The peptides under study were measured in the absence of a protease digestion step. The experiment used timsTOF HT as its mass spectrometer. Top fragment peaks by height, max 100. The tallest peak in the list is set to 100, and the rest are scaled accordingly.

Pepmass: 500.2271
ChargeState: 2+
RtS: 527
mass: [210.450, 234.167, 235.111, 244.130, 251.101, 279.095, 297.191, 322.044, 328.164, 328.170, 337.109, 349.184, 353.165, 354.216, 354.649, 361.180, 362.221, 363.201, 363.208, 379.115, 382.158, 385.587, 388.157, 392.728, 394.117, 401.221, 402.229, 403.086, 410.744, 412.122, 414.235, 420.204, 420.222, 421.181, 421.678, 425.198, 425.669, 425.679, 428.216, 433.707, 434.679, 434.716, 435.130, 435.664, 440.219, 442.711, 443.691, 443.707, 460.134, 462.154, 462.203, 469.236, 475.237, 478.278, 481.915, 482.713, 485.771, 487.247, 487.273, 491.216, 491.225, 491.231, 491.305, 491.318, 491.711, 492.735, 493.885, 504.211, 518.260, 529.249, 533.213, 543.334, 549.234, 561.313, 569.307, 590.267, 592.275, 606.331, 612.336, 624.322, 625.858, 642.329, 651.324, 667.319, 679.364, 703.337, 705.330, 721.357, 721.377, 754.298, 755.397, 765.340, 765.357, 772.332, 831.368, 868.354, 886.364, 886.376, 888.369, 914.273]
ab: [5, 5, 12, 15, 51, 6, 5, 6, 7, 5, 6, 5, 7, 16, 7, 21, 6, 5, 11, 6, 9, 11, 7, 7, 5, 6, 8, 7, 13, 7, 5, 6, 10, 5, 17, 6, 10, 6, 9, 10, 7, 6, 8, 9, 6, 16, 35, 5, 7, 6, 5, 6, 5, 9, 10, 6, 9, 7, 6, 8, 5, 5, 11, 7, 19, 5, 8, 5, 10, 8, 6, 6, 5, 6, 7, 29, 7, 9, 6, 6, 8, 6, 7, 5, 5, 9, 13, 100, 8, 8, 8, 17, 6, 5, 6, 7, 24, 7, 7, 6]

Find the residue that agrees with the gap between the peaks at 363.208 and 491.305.
Observed difference: 128.097. Matching residue: lysine (K). Residue mass: 128.095.

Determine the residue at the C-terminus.
Residue: leucine or isoleucine (L/I).

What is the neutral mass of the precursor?
From (m/z − 1.00728) × 2 we get 998.440 Da.

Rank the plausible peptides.
- DYDDKKCL (confidence 0.99)

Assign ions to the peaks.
{"y2": 235.111, "a2": 251.101, "b2": 279.095, "y6++": 361.180, "y3": 363.208, "b3": 394.117, "b7-H2O++": 425.669, "y7-H2O++": 433.707, "b7++": 434.679, "y7++": 442.711, "internal DKKC": 475.237, "parent-H2O++": 491.225, "y4": 491.305, "parent-NH3++": 491.711, "y5": 606.331, "y6-H2O": 703.337, "y6": 721.357, "b6": 765.340, "b7": 868.354}

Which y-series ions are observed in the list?
y2, y3, y4, y5, y6 and y7.

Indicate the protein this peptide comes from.
Cytochrome P450 2E1 (Cyp2e1, Q05421), residues 190 to 197.